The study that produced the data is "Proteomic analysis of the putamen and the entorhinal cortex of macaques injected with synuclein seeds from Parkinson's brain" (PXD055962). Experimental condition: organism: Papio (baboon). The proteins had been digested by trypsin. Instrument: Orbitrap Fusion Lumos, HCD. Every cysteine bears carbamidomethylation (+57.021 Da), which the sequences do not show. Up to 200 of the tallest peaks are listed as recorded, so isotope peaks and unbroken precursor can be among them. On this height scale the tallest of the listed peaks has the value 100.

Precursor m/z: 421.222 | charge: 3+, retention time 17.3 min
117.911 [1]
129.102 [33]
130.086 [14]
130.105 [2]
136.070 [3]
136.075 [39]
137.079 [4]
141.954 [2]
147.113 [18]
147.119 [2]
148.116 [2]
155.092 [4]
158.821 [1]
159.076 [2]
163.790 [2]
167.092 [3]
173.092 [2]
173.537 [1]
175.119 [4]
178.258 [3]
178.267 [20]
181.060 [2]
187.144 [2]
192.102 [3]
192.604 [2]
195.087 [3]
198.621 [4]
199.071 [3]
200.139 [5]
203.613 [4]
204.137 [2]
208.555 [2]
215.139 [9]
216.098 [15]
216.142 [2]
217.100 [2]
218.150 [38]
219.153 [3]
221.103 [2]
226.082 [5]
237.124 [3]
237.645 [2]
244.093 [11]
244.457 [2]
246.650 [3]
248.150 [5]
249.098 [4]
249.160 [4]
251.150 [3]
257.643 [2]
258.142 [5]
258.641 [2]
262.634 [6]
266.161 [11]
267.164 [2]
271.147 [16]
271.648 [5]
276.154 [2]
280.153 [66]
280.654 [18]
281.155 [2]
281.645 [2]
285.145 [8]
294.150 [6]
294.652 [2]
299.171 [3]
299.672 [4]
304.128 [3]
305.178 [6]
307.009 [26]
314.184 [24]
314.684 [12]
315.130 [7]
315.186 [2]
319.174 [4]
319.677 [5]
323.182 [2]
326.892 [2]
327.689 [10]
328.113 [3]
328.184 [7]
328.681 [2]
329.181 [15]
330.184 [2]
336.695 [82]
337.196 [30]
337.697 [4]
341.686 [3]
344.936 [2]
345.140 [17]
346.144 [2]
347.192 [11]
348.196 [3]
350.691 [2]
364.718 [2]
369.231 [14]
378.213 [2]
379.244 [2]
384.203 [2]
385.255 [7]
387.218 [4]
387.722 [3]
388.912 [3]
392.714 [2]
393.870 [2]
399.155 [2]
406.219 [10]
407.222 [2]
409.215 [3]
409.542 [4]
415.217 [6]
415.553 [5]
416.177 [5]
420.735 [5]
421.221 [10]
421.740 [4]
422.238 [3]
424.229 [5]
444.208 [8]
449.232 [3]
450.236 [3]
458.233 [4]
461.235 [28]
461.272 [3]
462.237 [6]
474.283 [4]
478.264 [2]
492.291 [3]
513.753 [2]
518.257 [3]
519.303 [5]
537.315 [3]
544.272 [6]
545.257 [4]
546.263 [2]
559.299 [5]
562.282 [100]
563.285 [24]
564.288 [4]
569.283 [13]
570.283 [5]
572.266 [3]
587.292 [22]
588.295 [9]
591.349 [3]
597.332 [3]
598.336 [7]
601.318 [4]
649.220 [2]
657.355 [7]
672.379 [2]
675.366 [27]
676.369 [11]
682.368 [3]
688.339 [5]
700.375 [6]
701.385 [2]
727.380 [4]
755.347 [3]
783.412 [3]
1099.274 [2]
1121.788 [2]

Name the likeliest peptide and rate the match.
HKGTYLTNEAK
Conf.: almost certain, 99%

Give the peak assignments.
mz,ion
129.10,y1-H2O
130.09,y1-NH3
130.11,y1-H2O 13C
136.08,immonium Y
137.08,immonium Y 13C
147.11,y1
148.12,y1 13C
159.08,internal-GT
187.14,internal-LT-CO
200.14,y2-H2O
203.61,b4-H2O++
215.14,internal-LT
216.10,internal-TN
216.14,internal-LT 13C
217.10,internal-TN 13C
218.15,y2
219.15,y2 13C
226.08,internal-NE-H2O
244.09,internal-NE
248.15,b2-H2O
266.16,b2
267.16,b2 13C
281.65,y5++
285.15,b5-H2O++
294.15,b5++
294.65,b5++ 13C
315.13,internal-NEA
323.18,b3
329.18,y3-H2O
330.18,y3-H2O 13C
341.69,b6-H2O++
345.14,internal-TNE
346.14,internal-TNE 13C
347.19,y3
348.20,y3 13C
350.69,b6++
406.22,b4-H2O
407.22,b4-H2O 13C
415.22,parent-H2O+++
415.55,parent-H2O+++ 13C
416.18,internal-TNEA
421.22,parent+++
424.23,b4
444.21,y4-NH3
449.23,b8-H2O++
450.24,internal-KGTY
458.23,b8++
461.24,y4
462.24,y4 13C
513.75,b9-H2O++
544.27,y5-H2O
545.26,y5-NH3
546.26,y5-NH3 13C
559.30,a5
562.28,y5
563.29,y5 13C
564.29,y5 13C2
569.28,b5-H2O
570.28,b5-H2O 13C
587.29,b5
588.30,b5 13C
657.36,y6-H2O
672.38,a6
675.37,y6
676.37,y6 13C
682.37,b6-H2O
700.38,b6
783.41,b7-H2O

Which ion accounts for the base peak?
The signal at m/z 562.282 is annotated y5: the last 5 residues (TNEAK), charge 1+.

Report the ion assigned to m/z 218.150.
At m/z 218.150: y2, corresponding to the last 2 residues (AK), charge 1+.

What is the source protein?
Cell adhesion molecule 2 (CADM2, A0A096N1T6, Papio anubis), residues 397 to 407.